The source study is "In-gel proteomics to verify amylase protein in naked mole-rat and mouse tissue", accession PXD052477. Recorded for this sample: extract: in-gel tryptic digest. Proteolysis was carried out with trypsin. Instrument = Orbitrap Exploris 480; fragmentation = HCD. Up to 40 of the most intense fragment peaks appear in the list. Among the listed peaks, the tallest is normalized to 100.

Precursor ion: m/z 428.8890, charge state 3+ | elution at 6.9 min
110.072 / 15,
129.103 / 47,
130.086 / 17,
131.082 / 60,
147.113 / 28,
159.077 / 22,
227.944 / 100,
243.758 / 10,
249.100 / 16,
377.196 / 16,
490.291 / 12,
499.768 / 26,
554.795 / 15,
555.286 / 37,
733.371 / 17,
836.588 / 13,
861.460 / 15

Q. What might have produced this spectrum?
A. SAQHKQDLTEK
Chance of being right: 99%

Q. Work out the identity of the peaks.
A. 110.072 is Imm-H | 129.103 is y1-H2O | 130.086 is y1-NH3 | 131.082 is a2 | 147.113 is y1 | 159.077 is b2 | 377.196 is y3 | 490.291 is y4 | 499.768 is y8²⁺ | 554.795 is y9-H2O²⁺ | 555.286 is y9-NH3²⁺ | 733.371 is y6 | 861.460 is y7